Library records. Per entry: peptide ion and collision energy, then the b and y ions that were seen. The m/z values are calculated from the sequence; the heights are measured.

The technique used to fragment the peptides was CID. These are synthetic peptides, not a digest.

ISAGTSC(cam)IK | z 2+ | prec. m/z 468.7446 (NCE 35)
736.366 100.0 "y(7)"
665.329 37.4 "y(6)"
823.398 34.5 "y(8)"
201.123 33.4 "b(2)"
507.260 15.1 "y(4)"
608.307 13.5 "y(5)"
254.133 12.8 "y(4) 2+"
368.687 12.5 "y(7) 2+"
412.203 11.5 "y(8) 2+"
260.197 10.4 "y(2)"
790.376 6.9 "b(8)"
147.113 6.9 "y(1)"
272.160 5.3 "b(3)"
329.182 4.7 "b(4)"
430.230 4.6 "b(5)"
420.228 4.3 "y(3)"
333.168 3.0 "y(6) 2+"
304.657 2.5 "y(5) 2+"
677.292 2.5 "b(7)"
517.262 1.6 "b(6)"

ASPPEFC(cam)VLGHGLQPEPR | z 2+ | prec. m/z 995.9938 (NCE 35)
916.959 100.0 "y(16) 2+"
796.431 8.3 "y(7)"
498.267 6.0 "y(4)"
1493.721 5.5 "b(14)"
1103.596 4.8 "y(10)"
1195.556 4.3 "b(11)"
933.490 4.2 "y(8)"
990.512 3.3 "y(9)"
1719.816 3.0 "b(16)"
868.433 2.9 "y(15) 2+"
1362.695 2.6 "y(12)"
1365.662 2.3 "b(13)"
755.385 2.2 "y(13) 2+"
626.326 2.2 "y(5)"
1202.664 2.0 "y(11)"
888.392 1.9 "b(8)"
908.938 1.6 "b(17) 2+"
1735.858 1.6 "y(15)"
819.906 1.3 "y(14) 2+"
1509.763 1.2 "y(13)"
739.410 1.1 "y(6)"
1058.498 1.1 "b(10)"
960.475 0.9 "y(17) 2+"
1252.578 0.9 "b(12)"
629.293 0.6 "b(6)"
789.324 0.5 "b(7)"
681.851 0.4 "y(12) 2+"
1638.806 0.4 "y(14)"
860.412 0.3 "b(16) 2+"
1001.476 0.2 "b(9)"
683.335 0.2 "b(13) 2+"
401.214 0.2 "y(3)"
747.364 0.2 "b(14) 2+"
482.225 0.1 "b(5)"
1590.773 0.1 "b(15)"
1816.869 0.1 "b(17)"
1832.911 0.1 "y(16)"
353.182 0.1 "b(4)"

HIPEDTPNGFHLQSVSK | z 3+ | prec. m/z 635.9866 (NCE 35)
251.150 100.0 "b(2)"
657.844 70.9 "y(12) 2+"
592.273 24.3 "b(5)"
607.320 14.5 "y(11) 2+"
798.447 11.8 "y(7)"
715.357 10.7 "y(13) 2+"
1213.632 10.5 "y(11)"
661.388 6.4 "y(6)"
623.286 5.4 "b(11) 2+"
420.245 5.4 "y(4)"
548.304 5.3 "y(5)"
880.424 5.2 "b(16) 2+"
693.320 4.8 "b(6)"
743.857 4.7 "b(13) 2+"
779.878 4.7 "y(14) 2+"
1108.506 4.7 "b(10)"
679.828 4.1 "b(12) 2+"
399.727 3.8 "y(7) 2+"
1314.680 3.7 "y(12)"
234.145 2.9 "y(2)"
558.793 2.8 "y(10) 2+"
1002.537 2.5 "y(9)"
961.437 2.2 "b(9)"
945.515 1.9 "y(8)"
1116.580 1.8 "y(10)"
473.261 1.8 "y(8) 2+"
333.213 1.4 "y(3)"
481.222 1.4 "b(9) 2+"
904.416 0.9 "b(8)"
452.712 0.9 "b(8) 2+"
274.656 0.9 "y(5) 2+"
1429.707 0.6 "y(13)"
395.690 0.5 "b(7) 2+"
477.246 0.5 "b(4)"
1245.565 0.1 "b(11)"
331.198 0.1 "y(6) 2+"

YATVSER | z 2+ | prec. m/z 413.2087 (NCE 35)
591.310 100.0 "y(5)"
235.108 46.5 "b(2)"
391.194 22.3 "y(3)"
490.262 19.8 "y(4)"
336.155 14.9 "b(3)"
662.347 4.8 "y(6)"
296.158 4.3 "y(5) 2+"
435.224 4.2 "b(4)"
304.162 2.7 "y(2)"
175.119 2.2 "y(1)"
522.256 1.0 "b(5)"
651.298 0.7 "b(6)"
331.677 0.1 "y(6) 2+"

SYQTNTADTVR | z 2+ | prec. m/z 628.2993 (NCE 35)
503.252 100.0 "y(9) 2+"
877.437 75.8 "y(8)"
662.347 42.4 "y(6)"
561.299 37.9 "y(5)"
776.390 36.9 "y(7)"
490.262 32.8 "y(4)"
1005.496 21.2 "y(9)"
480.209 20.4 "b(4)"
375.235 18.3 "y(3)"
379.161 14.8 "b(3)"
594.252 14.7 "b(5)"
695.299 14.1 "b(6)"
251.103 12.0 "b(2)"
881.364 8.1 "b(8)"
766.337 7.7 "b(7)"
274.187 7.0 "y(2)"
1081.480 6.6 "b(10)"
982.411 5.5 "b(9)"
584.783 2.4 "y(10) 2+"
439.222 0.8 "y(8) 2+"
331.677 0.4 "y(6) 2+"
281.153 0.2 "y(5) 2+"
175.119 0.2 "y(1)"

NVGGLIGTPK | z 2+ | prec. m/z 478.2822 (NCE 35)
742.446 100.0 "y(8)"
345.213 31.8 "y(3)"
214.119 28.0 "b(2)"
685.424 17.9 "y(7)"
402.235 16.8 "y(4)"
611.351 16.6 "b(7)"
515.319 13.7 "y(5)"
244.166 11.5 "y(2)"
554.330 11.0 "b(6)"
271.140 9.2 "b(3)"
421.261 9.1 "y(9) 2+"
441.246 7.9 "b(5)"
712.399 5.9 "b(8)"
628.403 4.1 "y(6)"
328.162 2.9 "b(4)"
147.113 1.3 "y(1)"
371.727 1.3 "y(8) 2+"
809.452 1.1 "b(9)"
841.514 0.6 "y(9)"
258.163 0.1 "y(5) 2+"

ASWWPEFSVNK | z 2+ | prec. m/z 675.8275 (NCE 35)
820.420 100.0 "y(7)"
596.793 31.6 "y(9) 2+"
531.235 27.3 "b(4)"
1006.499 25.5 "y(8)"
345.156 11.8 "b(3)"
447.256 7.6 "y(4)"
904.399 6.5 "b(7)"
261.156 3.3 "y(2)"
594.325 2.8 "y(5)"
360.224 2.5 "y(3)"
723.367 2.0 "y(6)"
640.309 2.0 "y(10) 2+"
1204.542 1.6 "b(10)"
1090.499 1.6 "b(9)"
628.288 1.5 "b(5)"
757.330 1.4 "b(6)"
991.431 1.4 "b(8)"
1192.579 1.2 "y(9)"
362.187 0.3 "y(6) 2+"
410.714 0.2 "y(7) 2+"

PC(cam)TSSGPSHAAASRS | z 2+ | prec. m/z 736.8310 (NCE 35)
688.305 100.0 "y(14) 2+"
940.460 60.5 "y(10)"
883.438 53.2 "y(9)"
562.294 49.5 "y(6)"
491.257 43.4 "y(5)"
911.368 40.8 "b(9)"
1114.524 39.0 "y(12)"
699.353 36.9 "y(7)"
608.289 29.7 "y(13) 2+"
684.310 28.9 "b(14) 2+"
1027.492 28.7 "y(11)"
1215.571 28.1 "y(13)"
982.405 26.0 "b(10)"
258.091 24.0 "b(2)"
446.170 23.5 "b(4)"
687.277 23.3 "b(7)"
420.220 18.7 "y(4)"
359.138 16.5 "b(3)"
1124.479 13.3 "b(12)"
590.224 11.1 "b(6)"
1053.442 11.0 "b(11)"
349.183 9.2 "y(3)"
350.180 8.5 "y(7) 2+"
514.249 5.1 "y(11) 2+"
786.385 4.1 "y(8)"
1375.602 3.2 "y(14)"
1211.511 2.0 "b(13)"